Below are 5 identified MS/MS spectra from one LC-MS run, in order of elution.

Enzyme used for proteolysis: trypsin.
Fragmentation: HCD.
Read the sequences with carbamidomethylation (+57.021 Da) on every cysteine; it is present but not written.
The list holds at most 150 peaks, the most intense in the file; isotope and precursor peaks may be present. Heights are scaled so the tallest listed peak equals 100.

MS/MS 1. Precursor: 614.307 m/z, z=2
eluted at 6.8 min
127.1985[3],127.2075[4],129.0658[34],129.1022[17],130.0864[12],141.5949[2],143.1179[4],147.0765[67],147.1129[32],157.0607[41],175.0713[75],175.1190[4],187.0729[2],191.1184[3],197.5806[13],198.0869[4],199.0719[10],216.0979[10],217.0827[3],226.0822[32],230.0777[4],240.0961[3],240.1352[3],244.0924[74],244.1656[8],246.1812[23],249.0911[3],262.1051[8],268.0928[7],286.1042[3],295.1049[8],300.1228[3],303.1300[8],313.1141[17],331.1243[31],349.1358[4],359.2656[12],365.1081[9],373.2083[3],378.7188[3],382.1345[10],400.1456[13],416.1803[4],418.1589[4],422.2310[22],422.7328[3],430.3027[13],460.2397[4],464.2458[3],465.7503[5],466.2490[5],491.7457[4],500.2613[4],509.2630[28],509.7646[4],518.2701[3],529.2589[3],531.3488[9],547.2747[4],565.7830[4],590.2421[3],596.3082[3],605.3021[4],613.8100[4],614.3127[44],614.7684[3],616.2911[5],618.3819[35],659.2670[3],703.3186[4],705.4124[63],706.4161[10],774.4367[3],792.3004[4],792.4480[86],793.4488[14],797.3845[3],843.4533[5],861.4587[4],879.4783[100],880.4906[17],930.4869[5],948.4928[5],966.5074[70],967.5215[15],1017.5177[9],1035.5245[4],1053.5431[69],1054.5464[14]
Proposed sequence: SSSSSSSGSAKKK (confidence 90%)
Monoisotopic mass: 1226.6103 Da; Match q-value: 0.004
Annotation:
- y9, 879.4783
- y8, 792.4480
- b2, 175.0713
- b3-H2O, 244.0924
- y10, 966.5074
- y11, 1053.5431
- a2, 147.0765
- y7, 705.4124
- b2-H2O, 157.0607
- y6, 618.3819
- y1, 147.1129
- b4-H2O, 331.1243
- y1-H2O, 129.1022
- y8 M+1, 793.4488
- y11 M+1, 1054.5464
- y1-NH3, 130.0864
- y7 M+1, 706.4161
- b3, 262.1051
- y10-H2O, 948.4928
- b5-H2O, 418.1589
- y9-H2O, 861.4587
- y11-H2O, 1035.5245
- precursor-H2O^2, 605.3021
- b4, 349.1358
- y8-H2O, 774.4367
- y11-H2O^2, 518.2701

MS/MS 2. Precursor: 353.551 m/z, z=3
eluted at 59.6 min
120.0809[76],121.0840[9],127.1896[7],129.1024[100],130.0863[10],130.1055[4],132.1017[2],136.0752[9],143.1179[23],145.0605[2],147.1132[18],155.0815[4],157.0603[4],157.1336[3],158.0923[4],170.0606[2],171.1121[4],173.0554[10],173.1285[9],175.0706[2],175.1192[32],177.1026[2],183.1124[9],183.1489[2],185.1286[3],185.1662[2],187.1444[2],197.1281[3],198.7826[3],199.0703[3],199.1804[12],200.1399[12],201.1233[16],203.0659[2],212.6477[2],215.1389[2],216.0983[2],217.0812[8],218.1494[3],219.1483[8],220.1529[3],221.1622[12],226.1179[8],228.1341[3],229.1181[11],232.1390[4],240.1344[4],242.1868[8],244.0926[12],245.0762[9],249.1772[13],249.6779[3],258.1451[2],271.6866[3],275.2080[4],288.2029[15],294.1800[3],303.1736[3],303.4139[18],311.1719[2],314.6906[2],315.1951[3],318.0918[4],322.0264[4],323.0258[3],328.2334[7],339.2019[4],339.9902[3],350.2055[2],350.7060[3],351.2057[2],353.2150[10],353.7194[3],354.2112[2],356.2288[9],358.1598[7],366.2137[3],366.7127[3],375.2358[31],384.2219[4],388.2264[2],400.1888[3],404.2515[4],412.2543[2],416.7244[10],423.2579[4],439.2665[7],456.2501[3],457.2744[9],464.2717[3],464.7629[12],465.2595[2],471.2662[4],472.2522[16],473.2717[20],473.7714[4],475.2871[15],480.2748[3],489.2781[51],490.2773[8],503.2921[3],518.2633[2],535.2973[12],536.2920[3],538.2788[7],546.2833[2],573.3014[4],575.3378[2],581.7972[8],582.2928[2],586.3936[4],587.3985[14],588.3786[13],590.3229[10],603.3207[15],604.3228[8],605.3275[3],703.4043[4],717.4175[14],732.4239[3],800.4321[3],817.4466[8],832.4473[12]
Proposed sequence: IKNITNSLR (confidence 99%)
Monoisotopic mass: 1057.6244 Da; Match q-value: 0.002
Annotation:
- y4, 489.2781
- y1, 175.1192
- y3, 375.2358
- y8^2, 473.2717
- y4-NH3, 472.2522
- y2, 288.2029
- y8-NH3^2, 464.7629
- y5, 590.3229
- internal KNIT, 457.2744
- b3, 356.2288
- b2, 242.1868
- y4 M+1, 490.2773
- y7, 817.4466
- a3, 328.2334
- y6, 703.4043
- y8^2 M+1, 473.7714
- y1-NH3, 158.0923
- b3-NH3, 339.2019
- y4-H2O, 471.2662
- y5-NH3, 573.3014
- y8-H2O^2, 464.2717
- y7-NH3, 800.4321

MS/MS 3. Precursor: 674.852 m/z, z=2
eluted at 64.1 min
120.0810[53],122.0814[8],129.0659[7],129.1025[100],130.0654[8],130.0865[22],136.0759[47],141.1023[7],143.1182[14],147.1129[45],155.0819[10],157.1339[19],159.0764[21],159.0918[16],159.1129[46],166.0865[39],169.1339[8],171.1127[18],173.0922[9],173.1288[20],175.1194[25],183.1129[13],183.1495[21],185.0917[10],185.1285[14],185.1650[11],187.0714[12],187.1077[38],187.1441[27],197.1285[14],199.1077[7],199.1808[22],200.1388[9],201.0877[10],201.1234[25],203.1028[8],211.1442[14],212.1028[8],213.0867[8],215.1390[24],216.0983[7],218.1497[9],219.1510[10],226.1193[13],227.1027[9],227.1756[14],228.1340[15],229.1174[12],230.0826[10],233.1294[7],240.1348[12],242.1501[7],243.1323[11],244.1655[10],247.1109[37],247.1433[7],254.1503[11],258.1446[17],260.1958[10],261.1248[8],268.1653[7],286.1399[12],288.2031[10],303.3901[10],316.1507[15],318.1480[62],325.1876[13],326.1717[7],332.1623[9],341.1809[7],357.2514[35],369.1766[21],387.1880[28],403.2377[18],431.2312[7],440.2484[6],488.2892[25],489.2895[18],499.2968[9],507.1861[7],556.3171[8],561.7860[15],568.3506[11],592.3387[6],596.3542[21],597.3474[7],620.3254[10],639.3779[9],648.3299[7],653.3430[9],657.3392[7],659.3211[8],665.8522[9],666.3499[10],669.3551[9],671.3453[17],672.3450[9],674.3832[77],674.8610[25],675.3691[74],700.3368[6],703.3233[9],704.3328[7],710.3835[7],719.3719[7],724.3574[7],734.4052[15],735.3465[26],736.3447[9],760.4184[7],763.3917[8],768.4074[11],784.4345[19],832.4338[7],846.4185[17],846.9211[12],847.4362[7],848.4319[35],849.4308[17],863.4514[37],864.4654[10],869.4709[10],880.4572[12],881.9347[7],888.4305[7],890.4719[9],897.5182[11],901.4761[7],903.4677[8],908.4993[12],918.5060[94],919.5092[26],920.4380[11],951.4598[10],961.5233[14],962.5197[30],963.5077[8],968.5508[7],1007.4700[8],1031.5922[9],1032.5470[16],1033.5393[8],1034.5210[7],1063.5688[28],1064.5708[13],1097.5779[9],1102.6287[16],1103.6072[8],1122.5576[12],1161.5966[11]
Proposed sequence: DGLTVEETFPLK (confidence 95%)
Monoisotopic mass: 1347.6922 Da; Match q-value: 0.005
Annotation:
- y1-H2O, 129.1025
- immonium F, 120.0810
- y1, 147.1129
- y7, 863.4514
- y3, 357.2514
- y8, 962.5197
- y9, 1063.5688
- b4, 387.1880
- y1-NH3, 130.0865
- b4-H2O, 369.1766
- y7-NH3, 846.4185
- a3, 258.1446
- y6, 734.4052
- y9 M+1, 1064.5708
- b3, 286.1399
- y2, 260.1958
- precursor-H2O^2 M+1, 666.3499
- precursor-H2O^2, 665.8522
Looks chimeric with: SVEALLDQVM(ox)AR (2+, m/z 674.35): y1 175.1194, b2 187.1077, b3 316.1507, y6 735.3465, y7 848.4319, y9 1032.5470, y10 1161.5966

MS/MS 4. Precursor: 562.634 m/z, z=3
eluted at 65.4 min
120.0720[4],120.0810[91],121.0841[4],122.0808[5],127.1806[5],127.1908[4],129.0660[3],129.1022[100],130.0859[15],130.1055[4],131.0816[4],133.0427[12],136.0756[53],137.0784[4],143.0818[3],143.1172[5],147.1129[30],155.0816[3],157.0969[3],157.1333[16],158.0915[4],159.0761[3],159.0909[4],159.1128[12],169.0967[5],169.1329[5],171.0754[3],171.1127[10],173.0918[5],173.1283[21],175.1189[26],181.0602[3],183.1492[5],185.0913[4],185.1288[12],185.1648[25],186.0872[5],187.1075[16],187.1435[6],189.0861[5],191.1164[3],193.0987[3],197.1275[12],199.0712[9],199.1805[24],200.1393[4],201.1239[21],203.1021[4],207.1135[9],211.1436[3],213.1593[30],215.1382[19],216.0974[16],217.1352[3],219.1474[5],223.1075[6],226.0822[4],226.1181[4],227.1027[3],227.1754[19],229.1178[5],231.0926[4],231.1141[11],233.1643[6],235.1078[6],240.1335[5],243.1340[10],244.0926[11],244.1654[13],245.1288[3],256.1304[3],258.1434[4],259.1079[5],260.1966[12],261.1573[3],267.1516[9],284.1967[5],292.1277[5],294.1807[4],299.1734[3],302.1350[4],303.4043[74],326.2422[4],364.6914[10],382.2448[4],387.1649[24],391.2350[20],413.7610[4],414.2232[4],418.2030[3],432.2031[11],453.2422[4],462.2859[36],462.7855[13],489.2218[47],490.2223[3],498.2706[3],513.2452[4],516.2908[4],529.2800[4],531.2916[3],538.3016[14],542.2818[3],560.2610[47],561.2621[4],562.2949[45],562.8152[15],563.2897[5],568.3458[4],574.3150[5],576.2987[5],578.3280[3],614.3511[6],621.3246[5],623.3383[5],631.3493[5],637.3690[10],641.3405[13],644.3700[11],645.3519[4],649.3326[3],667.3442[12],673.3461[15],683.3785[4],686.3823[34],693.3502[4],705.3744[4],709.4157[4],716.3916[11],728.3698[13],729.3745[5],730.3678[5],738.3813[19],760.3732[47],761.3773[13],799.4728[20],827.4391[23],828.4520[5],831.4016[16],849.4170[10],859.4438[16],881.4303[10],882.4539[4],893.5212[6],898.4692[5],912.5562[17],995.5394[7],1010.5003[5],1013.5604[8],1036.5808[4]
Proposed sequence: SVKGPVCVVSIAGPCR (confidence 99%)
Monoisotopic mass: 1684.8753 Da; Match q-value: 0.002
Annotation:
- y5, 560.2610
- y4, 489.2218
- y7, 760.3732
- y1, 175.1189
- b8, 827.4391
- b2, 187.1075
- y8, 859.4438
- y6, 673.3461
- b7, 728.3698
- y7 M+1, 761.3773
- a2, 159.1128
- immonium C(cam), 133.0427
- y3, 432.2031
- b7^2, 364.6914
- b10, 1013.5604
- b10-H2O, 995.5394
- b2-H2O, 169.0967
- b7 M+1, 729.3745
- internal AGP, 226.1181
- b8^2, 414.2232
- y5 M+1, 561.2621
- b6, 568.3458
- y1-NH3, 158.0915
- internal VKGP, 382.2448
- y12-NH3^2, 649.3326
- b10-H2O^2, 498.2706
- y4 M+1, 490.2223

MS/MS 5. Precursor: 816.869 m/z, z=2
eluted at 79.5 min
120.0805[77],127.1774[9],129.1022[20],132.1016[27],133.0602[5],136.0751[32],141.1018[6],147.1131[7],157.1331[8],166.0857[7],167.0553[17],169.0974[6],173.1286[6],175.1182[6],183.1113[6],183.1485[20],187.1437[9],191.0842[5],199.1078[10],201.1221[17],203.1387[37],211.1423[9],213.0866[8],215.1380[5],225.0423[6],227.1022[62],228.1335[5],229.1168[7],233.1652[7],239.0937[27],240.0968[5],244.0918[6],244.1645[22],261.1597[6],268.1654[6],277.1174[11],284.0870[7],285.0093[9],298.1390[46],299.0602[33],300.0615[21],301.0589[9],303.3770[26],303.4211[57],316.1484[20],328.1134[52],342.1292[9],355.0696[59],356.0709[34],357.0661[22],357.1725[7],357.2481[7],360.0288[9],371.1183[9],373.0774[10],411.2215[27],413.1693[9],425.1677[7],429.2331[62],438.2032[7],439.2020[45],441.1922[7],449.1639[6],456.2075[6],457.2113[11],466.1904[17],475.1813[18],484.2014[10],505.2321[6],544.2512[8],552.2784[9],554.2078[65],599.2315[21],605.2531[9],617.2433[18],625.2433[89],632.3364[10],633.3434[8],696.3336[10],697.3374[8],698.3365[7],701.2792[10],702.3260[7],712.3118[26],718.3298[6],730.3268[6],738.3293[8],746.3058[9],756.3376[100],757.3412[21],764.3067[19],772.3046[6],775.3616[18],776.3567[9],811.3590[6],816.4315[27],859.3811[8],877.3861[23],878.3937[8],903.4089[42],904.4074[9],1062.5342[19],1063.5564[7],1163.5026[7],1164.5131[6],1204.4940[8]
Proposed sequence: EGDSIDLFPDDPEAI (confidence 98%)
Monoisotopic mass: 1631.7203 Da; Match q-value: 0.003
Annotation:
- y7, 756.3376
- internal PDDPEA, 625.2433
- immonium F, 120.0805
- internal PDDPE, 554.2078
- y4, 429.2331
- internal PDD, 328.1134
- internal PEA, 298.1390
- y8, 903.4089
- y2, 203.1387
- y1, 132.1016
- y4-H2O, 411.2215
- b7-H2O, 712.3118
- b8, 877.3861
- b6-H2O, 599.2315
- y7 M+1, 757.3412
- internal DSI, 316.1484
- b6, 617.2433
- internal FPDD, 475.1813
- b5-H2O, 484.2014
- internal DPE, 342.1292
- b4-H2O, 371.1183
- y8 M+1, 904.4074
- y7-H2O, 738.3293
- b8-H2O, 859.3811
- y5, 544.2512
- b8 M+1, 878.3937
- b11, 1204.4940
- b3-H2O, 284.0870
- internal PDDP, 425.1677
- a7, 702.3260
- b7, 730.3268